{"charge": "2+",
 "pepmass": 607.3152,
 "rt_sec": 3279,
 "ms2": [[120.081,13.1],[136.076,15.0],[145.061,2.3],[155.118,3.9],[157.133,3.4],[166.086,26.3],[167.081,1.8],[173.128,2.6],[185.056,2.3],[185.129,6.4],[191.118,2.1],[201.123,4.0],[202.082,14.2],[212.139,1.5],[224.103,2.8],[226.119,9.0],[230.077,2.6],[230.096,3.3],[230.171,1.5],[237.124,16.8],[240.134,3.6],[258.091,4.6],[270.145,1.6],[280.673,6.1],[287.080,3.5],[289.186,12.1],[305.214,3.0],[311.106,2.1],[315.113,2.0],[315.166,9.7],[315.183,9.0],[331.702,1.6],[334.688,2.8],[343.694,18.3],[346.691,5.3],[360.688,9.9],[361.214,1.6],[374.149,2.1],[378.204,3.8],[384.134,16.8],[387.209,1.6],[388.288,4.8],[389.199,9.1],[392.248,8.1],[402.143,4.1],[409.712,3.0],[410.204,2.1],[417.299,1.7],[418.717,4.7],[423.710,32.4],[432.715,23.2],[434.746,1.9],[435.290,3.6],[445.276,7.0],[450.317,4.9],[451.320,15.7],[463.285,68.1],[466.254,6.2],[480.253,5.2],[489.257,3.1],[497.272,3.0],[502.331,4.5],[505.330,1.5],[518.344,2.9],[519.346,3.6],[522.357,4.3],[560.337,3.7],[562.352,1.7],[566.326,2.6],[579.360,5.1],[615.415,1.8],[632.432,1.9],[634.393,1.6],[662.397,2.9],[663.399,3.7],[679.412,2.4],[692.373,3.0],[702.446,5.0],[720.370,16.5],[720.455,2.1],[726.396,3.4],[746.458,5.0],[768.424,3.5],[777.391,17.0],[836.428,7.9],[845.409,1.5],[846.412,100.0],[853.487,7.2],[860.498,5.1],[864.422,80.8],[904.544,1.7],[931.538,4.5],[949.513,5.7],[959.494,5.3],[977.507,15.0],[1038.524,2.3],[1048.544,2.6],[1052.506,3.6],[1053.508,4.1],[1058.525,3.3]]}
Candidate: [+304.2071]-SAPC[+57.0215]GSLAF
Estimated probability: 99%
Lower-ranked matches: none found
Modifications: a TMTpro tag on the N-terminus and carbamidomethylation on C4; Precursor error: +2.1 ppm; Bonds covered: 8 of 8; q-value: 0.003; Protein match: Microtubule-associated protein 1A (Map1a, Q9QYR6); Observed mass: 1212.616 Da; Stretches of unproven order: none
Peak identities: 846.41 b6-H2O+ | 864.42 b6+ | 463.29 b2+ | 166.09 y1+ | 777.39 b5+ | 237.12 y2+ | 720.37 b4+ | 977.51 b7+ | 120.08 imm F | 392.25 b1+ | 836.43 a6+ | 445.28 b2-H2O+ | 185.13 int LA | 949.51 a7+ | 959.49 b7-H2O+ | 258.09 int PC[+57.0215] | 402.14 int PC[+57.0215]GS | 201.12 int SL | 560.34 b3+ | 435.29 a2+ | 157.13 int LA-CO | 230.10 int PC[+57.0215]-CO | 692.37 a4+ | 305.21 cleaved tag | 1048.54 b8+ | 173.13 int SL-CO | 145.06 int GS | 315.11 int PC[+57.0215]G

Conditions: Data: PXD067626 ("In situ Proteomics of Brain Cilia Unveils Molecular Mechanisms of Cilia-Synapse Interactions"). Sample organism: Mus musculus. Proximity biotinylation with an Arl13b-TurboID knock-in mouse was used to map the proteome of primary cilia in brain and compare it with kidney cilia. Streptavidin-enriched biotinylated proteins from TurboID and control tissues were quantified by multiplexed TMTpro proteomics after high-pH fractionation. Experimental condition: extract: streptavidin-enriched biotinylated proteins; fraction: fraction 6. Proteins were cut into peptides with trypsin. How were the ions fragmented? By HCD.